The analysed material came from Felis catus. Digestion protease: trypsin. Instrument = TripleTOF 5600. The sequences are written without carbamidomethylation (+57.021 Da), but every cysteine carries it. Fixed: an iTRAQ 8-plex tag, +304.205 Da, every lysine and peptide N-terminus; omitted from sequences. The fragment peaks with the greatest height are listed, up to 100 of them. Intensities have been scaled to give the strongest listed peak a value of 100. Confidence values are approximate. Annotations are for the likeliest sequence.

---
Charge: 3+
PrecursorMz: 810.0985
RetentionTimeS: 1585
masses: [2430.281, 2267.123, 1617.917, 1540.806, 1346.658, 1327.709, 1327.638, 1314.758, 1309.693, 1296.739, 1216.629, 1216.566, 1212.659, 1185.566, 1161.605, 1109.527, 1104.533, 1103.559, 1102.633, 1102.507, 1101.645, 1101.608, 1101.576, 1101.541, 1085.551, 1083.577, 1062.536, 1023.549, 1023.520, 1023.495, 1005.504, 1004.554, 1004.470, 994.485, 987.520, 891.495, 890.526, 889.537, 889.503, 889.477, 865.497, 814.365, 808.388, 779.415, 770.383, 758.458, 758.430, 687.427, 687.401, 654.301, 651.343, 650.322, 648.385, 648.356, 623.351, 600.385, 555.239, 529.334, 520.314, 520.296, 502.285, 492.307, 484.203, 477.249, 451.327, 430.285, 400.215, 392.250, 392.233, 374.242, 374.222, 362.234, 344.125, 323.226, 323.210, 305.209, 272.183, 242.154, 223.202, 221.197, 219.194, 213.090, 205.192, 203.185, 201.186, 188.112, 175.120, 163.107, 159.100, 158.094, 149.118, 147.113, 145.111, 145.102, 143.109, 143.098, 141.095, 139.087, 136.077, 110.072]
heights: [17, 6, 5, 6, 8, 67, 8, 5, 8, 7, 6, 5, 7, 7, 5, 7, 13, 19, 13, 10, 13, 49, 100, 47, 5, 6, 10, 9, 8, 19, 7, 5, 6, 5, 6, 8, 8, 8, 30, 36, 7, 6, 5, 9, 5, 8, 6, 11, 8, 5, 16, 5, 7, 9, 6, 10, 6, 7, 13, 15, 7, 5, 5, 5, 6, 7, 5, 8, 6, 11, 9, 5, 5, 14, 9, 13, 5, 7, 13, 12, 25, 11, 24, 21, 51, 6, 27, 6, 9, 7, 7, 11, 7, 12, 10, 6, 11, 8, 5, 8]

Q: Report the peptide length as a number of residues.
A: Residue count: 17.

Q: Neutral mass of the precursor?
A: A neutral mass of 2427.274 Da follows from (m/z − 1.00728) × 3.

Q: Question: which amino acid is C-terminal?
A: Arginine, R.

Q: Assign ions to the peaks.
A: y1-NH3+ at 158.094; y1+ at 175.120; b1+ at 392.250; y4+ at 430.285; a2+ at 492.307; b2-H2O+ at 502.285; b2+ at 520.296; y6+ at 600.385; a3+ at 623.351; b3+ at 651.343; y7+ at 687.427; y8+ at 758.458; y14++ at 889.477; y9+ at 889.503; b15-NH3++ at 1062.536; y11-H2O+ at 1083.577; y11+ at 1101.576; y12+ at 1216.629; b6-H2O+ at 1309.693; y13-H2O+ at 1327.638; b6+ at 1327.709

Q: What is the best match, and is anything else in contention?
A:
- SQMKEDPDMASAVAAIR (near certain, 99%)

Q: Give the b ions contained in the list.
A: b1, b2, b3 and b6.

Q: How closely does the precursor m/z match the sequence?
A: Computed m/z 810.0977, giving +1.0 ppm error.

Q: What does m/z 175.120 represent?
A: The peak at m/z 175.120 comes from y1+, that is, the last residue (R), charge 1+.